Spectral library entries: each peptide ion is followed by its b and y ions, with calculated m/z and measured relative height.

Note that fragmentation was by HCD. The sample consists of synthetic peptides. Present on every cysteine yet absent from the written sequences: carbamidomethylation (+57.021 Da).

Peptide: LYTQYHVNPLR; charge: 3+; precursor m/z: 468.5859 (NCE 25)
175.119 | 2.0 = y1
277.155 | 8.0 = b2
368.217 | 4.0 = y6++
385.256 | 4.0 = y3
449.748 | 10.0 = y7++
499.299 | 7.0 = y4
513.778 | 5.0 = y8++
564.301 | 100.0 = y9++
598.367 | 6.0 = y5
645.833 | 36.0 = y10++
735.426 | 5.0 = y6
898.489 | 5.0 = y7

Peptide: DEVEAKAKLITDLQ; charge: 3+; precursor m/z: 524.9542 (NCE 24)
147.076 | 100.0 = y1
245.077 | 22.0 = b2
260.160 | 11.0 = y2
344.145 | 8.0 = b3
473.188 | 3.0 = b4
544.225 | 2.0 = b5
549.314 | 2.0 = b10++
615.359 | 4.0 = y11++
657.351 | 40.0 = b12++
664.893 | 17.0 = y12++
713.893 | 35.0 = b13++
743.357 | 2.0 = b7

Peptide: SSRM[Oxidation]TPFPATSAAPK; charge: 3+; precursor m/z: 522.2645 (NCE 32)
147.113 | 3.0 = y1
244.166 | 22.0 = y2
290.131 | 7.0 = b5++
315.203 | 7.0 = y3
338.658 | 23.0 = b6++
371.708 | 45.0 = y8++
386.240 | 4.0 = y4
412.192 | 10.0 = b7++
460.718 | 2.0 = b8++
473.272 | 8.0 = y5
574.320 | 27.0 = y6
579.255 | 34.0 = b5
645.357 | 28.0 = y7
676.308 | 1.0 = b6
742.409 | 100.0 = y8
823.377 | 40.0 = b7
889.478 | 4.0 = y9

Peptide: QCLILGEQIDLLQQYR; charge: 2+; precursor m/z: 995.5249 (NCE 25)
175.119 | 17.7 = y1
289.096 | 23.5 = b2
338.182 | 11.8 = y2
402.181 | 47.1 = b3
466.241 | 23.5 = y3
515.265 | 52.9 = b4
594.299 | 41.2 = y4
628.349 | 29.4 = b5
707.383 | 29.4 = y5
738.396 | 17.7 = y12++
814.413 | 5.9 = b7
820.468 | 17.7 = y6
935.495 | 58.8 = y7
942.471 | 17.7 = b8
1048.579 | 23.5 = y8
1176.637 | 29.4 = y9
1305.680 | 23.5 = y10
1362.701 | 100.0 = y11
1475.785 | 58.8 = y12
1588.869 | 17.7 = y13

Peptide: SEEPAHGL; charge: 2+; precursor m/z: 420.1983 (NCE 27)
189.123 | 2.0 = y2
217.082 | 100.0 = b2
247.640 | 9.0 = y5++
326.182 | 27.0 = y3
346.124 | 15.0 = b3
376.682 | 1.0 = y7++
397.219 | 8.0 = y4
494.272 | 91.0 = y5
623.315 | 58.0 = y6
752.357 | 4.0 = y7

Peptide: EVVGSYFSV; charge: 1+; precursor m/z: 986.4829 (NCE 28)
205.118 | 39.0 = y2
229.118 | 100.0 = b2
328.187 | 44.1 = b3
352.187 | 72.9 = y3
385.208 | 45.8 = b4
472.240 | 83.1 = b5
515.250 | 30.5 = y4
602.282 | 10.2 = y5
635.304 | 91.5 = b6
659.304 | 39.0 = y6
758.372 | 96.6 = y7
782.372 | 67.8 = b7
869.404 | 28.8 = b8

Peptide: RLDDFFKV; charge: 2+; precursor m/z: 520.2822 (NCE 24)
118.086 | 4.0 = y1
246.181 | 17.0 = y2
385.219 | 4.0 = b3
393.250 | 3.0 = y3
461.743 | 7.0 = b7++
500.246 | 16.0 = b4
540.318 | 9.0 = y4
647.315 | 19.0 = b5
655.345 | 3.0 = y5
794.383 | 100.0 = b6
922.478 | 9.0 = b7

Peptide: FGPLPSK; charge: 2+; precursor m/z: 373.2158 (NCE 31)
147.113 | 10.0 = y1
205.097 | 10.0 = b2
234.145 | 14.0 = y2
271.171 | 12.0 = y5++
302.150 | 2.0 = b3
331.198 | 100.0 = y3
444.282 | 10.0 = y4
541.334 | 9.0 = y5
598.356 | 20.0 = y6

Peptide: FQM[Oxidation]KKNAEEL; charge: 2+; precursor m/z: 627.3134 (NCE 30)
132.102 | 17.0 = y1
261.145 | 17.0 = y2
276.134 | 100.0 = b2
423.170 | 16.0 = b3
489.750 | 19.0 = y8++
497.245 | 38.0 = b8++
553.779 | 14.0 = y9++
561.766 | 99.0 = b9++
703.362 | 15.0 = y6
831.457 | 35.0 = y7
864.440 | 17.0 = b7
978.492 | 50.0 = y8
993.482 | 21.0 = b8

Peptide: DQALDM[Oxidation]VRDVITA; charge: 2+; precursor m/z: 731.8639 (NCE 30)
191.103 | 91.0 = y2
244.093 | 100.0 = b2
304.187 | 5.0 = y3
315.130 | 64.0 = b3
428.214 | 11.0 = b4
518.261 | 4.0 = y9++
530.740 | 24.0 = b9++
580.274 | 14.0 = b10++
674.383 | 19.0 = y6
687.340 | 6.0 = b12++
690.276 | 5.0 = b6
773.452 | 6.0 = y7
920.487 | 9.0 = y8
1035.514 | 37.0 = y9
1060.473 | 23.0 = b9
1148.598 | 25.0 = y10
1159.541 | 60.0 = b10
1219.635 | 24.0 = y11
1272.625 | 46.0 = b11

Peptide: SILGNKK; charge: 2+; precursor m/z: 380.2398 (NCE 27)
147.113 | 2.0 = y1
201.123 | 29.0 = b2
275.208 | 4.0 = y2
280.182 | 13.0 = y5++
314.207 | 1.0 = b3
336.724 | 5.0 = y6++
389.251 | 2.0 = y3
446.272 | 29.0 = y4
559.356 | 100.0 = y5